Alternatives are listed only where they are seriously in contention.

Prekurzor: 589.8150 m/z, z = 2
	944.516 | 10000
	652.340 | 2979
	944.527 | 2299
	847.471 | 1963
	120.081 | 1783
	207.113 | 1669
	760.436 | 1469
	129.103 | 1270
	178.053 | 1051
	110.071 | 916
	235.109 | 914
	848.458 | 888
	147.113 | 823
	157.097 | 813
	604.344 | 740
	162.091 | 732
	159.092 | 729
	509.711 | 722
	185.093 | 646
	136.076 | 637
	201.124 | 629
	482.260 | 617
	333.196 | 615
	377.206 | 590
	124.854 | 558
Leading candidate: FSPSGVTVAWK
Match probability: 99%
Other candidates: none
Chemical formula: C56H83N13O15; Monoisotopic mass: 1177.6132 Da; Error: +1.9 ppm; Observed mass: 1177.615 Da; Termini: one end was not made by the enzyme; Order not fixed by the main ion series: F1-S2, G5-V6, T7-A9
Fragment ions: 944.516 y9+ | 847.471 y8+ | 120.081 imm F | 207.113 a2+ | 760.436 y7+ | 129.103 y1-H2O+ | 235.109 b2+ | 147.113 y1+ | 157.097 GV internal | 604.344 y5+ | 159.092 imm W | 185.093 SP internal | 201.124 VT internal | 333.196 y2+

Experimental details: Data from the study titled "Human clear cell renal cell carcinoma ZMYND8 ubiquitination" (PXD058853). Sample origin: Homo sapiens. Sample conditions: strain: HEK293T; material: cell lysate immunoprecipitate; genotype: overexpression of tagged ZMYND8, ubiquitin and SPOP. Peptides were produced with trypsin as the protease. For these measurements the instrument was LTQ Orbitrap Elite. Fragments with a clear isotope pattern were recalculated as singly charged ions.